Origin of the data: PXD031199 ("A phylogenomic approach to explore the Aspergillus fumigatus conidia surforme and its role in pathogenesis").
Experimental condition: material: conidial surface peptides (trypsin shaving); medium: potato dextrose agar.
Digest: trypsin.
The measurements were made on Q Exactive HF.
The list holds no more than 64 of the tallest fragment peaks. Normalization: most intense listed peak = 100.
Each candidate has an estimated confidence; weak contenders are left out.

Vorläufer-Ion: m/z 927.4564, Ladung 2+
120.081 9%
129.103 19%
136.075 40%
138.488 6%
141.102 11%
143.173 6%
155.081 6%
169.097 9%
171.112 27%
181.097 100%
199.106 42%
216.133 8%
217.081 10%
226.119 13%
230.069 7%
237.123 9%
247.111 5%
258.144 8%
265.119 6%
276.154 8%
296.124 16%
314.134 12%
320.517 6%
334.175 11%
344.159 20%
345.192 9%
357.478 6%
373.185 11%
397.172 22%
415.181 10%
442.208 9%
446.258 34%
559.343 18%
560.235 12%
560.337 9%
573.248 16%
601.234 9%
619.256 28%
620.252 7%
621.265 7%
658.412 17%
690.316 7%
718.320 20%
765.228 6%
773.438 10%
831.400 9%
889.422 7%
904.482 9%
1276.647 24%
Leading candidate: TDPTYPAGFMDVIGIEK
Confidence: almost certain
PTMs: none; Molecular formula: C84H128N18O27S; Monoisotopic mass: 1852.8917 Da; Precursor error: +3.5 ppm; Cleavages seen: 10 of 16; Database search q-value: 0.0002; Measured neutral mass: 1852.898 Da
Ions assigned:
120.081 immonium F
129.103 y1-H2O
136.075 immonium Y
217.081 b2
226.119 internal-PAG
258.144 y2-H2O
276.154 y2
296.124 b3-H2O
314.134 b3
373.185 internal-PAGF
397.172 b4-H2O
415.181 b4
446.258 y4
559.343 y5
560.235 b5-H2O
619.256 internal-PAGFMD
658.412 y6
773.438 y7
904.482 y8
1276.647 y12